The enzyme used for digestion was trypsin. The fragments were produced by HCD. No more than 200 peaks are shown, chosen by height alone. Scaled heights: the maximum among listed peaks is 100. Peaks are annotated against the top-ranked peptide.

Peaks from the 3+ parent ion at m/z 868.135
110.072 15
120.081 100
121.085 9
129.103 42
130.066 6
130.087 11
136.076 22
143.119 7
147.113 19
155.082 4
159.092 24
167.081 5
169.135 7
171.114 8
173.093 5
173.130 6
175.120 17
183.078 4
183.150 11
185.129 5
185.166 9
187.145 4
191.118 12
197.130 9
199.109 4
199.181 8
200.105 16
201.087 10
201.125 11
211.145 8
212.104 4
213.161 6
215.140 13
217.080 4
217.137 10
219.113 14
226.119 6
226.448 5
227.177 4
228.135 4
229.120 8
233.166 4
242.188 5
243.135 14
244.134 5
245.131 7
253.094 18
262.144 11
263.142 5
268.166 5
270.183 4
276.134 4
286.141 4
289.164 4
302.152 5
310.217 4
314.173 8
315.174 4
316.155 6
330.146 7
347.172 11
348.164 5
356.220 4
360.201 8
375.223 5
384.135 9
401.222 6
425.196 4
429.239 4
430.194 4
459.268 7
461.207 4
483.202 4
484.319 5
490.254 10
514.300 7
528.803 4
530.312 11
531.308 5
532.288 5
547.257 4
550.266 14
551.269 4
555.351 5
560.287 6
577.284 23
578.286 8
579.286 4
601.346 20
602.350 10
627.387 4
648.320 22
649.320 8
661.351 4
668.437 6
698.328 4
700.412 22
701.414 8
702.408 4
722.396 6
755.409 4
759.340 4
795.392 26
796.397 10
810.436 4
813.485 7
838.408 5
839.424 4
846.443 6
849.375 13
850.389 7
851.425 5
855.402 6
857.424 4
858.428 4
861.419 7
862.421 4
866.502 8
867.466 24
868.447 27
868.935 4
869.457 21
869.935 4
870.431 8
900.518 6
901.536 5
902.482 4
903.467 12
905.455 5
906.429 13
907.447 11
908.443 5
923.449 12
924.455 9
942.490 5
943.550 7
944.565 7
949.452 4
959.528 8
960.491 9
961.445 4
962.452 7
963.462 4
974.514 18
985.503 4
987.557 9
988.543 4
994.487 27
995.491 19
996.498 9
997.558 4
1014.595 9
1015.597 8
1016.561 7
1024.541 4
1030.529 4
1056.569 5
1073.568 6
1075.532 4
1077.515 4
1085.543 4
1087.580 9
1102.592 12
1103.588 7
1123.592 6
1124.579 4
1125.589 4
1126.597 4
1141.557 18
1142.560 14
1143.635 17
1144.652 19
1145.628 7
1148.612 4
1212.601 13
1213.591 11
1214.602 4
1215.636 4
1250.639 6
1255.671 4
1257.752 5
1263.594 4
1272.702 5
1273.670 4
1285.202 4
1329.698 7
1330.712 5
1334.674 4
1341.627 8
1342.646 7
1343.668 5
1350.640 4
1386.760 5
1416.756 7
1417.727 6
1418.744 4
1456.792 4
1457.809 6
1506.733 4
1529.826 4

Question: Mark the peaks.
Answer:
ion	m/z
y1	175.12
y2	289.16
y3	360.20
y4	459.27
y5	530.31
y6	601.35
y7	700.41
y8	813.49
y9	900.52
y10	987.56
y11	1102.59
y13	1272.70
y14	1329.70
y15	1416.76
y16	1529.83
b2	245.13
b4	461.21
b5	560.29
b8	861.42
b9	960.49
b10	1073.57
b12	1273.67
y11-NH3	1085.54
b9-H2O	942.49
b12-H2O	1255.67
a2	217.14
internal-GGL	228.14
internal-GVL	270.18
internal-GLD	286.14
internal-PFG	302.15
internal-VPFG	401.22
internal-PFGVLL	627.39
Imm-F	120.08
Imm-F+i	121.09
y6+i	602.35
y7+i	701.41
b8+i	862.42
y11+i	1103.59
y14+i	1330.71

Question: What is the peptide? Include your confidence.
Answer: LMTDVPFGVLLSGGLDSSLVAAVANR - secure, 99%

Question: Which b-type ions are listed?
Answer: b2, b4, b5, b8, b9, b10 and b12.

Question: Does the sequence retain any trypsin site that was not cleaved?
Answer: Missed cleavages: none.

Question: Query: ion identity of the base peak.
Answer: That's Imm-F at m/z 120.081, in other words the immonium ion of phenylalanine.

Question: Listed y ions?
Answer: y1, y2, y3, y4, y5, y6, y7, y8, y9, y10, y11, y13, y14, y15 and y16.